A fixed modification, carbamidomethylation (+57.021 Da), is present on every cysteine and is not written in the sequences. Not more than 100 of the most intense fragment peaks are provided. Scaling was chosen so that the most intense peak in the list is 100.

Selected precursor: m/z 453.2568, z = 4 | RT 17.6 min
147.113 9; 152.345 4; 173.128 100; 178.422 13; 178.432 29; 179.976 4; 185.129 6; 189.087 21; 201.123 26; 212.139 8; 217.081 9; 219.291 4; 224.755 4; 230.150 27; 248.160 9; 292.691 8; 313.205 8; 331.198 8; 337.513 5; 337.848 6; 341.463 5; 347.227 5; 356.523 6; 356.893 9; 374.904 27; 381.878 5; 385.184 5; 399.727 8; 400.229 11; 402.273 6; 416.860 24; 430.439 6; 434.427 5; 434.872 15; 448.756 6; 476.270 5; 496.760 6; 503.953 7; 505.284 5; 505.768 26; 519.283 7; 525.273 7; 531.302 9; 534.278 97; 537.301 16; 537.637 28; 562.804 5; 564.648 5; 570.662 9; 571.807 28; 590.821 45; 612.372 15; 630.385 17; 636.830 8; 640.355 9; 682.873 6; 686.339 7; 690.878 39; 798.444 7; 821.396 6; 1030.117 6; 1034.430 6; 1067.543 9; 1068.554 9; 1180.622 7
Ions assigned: y1 +K 147.11, y2 +T 248.16, y3 +V 347.23, y4 +E 476.27, y7 +GHK 798.44, y7++ 399.73, y9++ +PD 505.77, y9+++ 337.51, y10 +G 1067.54, y10++ 534.28, y10+++ 356.52, y11 +I 1180.62, y11++ 590.82, y12++ +V 640.36, y13++ +T 690.88, y15+++ +TK 537.30, b2 +TV 201.12, b6 630.39, y2-H2O 230.15, y9-H2O++ 496.76, y10-H2O++ 525.27, b6-H2O 612.37, a2 173.13, prec-H2O++++ 448.76, internal TKT 331.20, y9+++ isotope 337.85, y15+++ isotope 537.64, y10 isotope 1068.55
First choice: TVTKTVIGPDGHKEVTK [confident]
Mods: none | Chemical formula: C79H136N22O26 | Explained intensity: 61% | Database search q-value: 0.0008 | From protein: Fibrinogen alpha chain (FGA, P02671) | Location: 464-480 | Species: Homo sapiens | Neutral mass: 1808.998 Da | Stretches of unproven order: T1-V2, T3-K4, P9-D10, G11-K13

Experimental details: Origin (species): Homo sapiens. Conditions of this sample: material: synovial fluid, immunoprecipitated; clinical group: rheumatoid arthritis. The protease here was trypsin. Setup: Orbitrap Fusion Lumos, HCD.